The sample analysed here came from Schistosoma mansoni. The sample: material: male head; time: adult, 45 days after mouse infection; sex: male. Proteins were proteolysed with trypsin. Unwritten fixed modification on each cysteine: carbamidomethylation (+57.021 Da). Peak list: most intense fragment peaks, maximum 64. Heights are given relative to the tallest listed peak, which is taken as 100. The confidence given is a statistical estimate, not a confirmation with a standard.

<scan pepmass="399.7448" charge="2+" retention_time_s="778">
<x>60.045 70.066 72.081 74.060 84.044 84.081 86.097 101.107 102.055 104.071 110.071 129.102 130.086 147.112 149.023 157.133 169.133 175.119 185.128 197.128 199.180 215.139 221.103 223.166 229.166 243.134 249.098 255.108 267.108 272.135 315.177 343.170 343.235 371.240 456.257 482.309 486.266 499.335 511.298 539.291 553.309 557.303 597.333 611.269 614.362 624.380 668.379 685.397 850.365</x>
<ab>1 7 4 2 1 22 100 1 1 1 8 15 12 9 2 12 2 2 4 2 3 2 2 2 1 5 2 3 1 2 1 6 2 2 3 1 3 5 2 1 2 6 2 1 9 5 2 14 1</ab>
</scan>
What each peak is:
ion	m/z
y1+ +K	147.112
y3+ +PV	343.235
y4+ +R	499.335
y5+ +D	614.362
y6+ +A	685.397
b2+ +LA	185.128
b4+ +DR	456.257
b5+ +P	553.309
y1-H2O+	129.102
y1-NH3+	130.086
y4-NH3+	482.309
y5-NH3+	597.333
y6-NH3+	668.379
a2+	157.133
internal PV-CO	169.133
internal PV	197.128
internal DR	272.135
internal ADR	343.170
Imm-P	70.066
Imm-V	72.081
Imm-K-NH3	84.081
Imm-L/I	86.097
Imm-K	101.107
Sequences that fit:
  LADRPVK: very high, 99%
Mods: none | Precursor mass error: -1.1 ppm | Bonds covered: 6 of 6 | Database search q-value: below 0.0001 | Measured neutral mass: 797.475 Da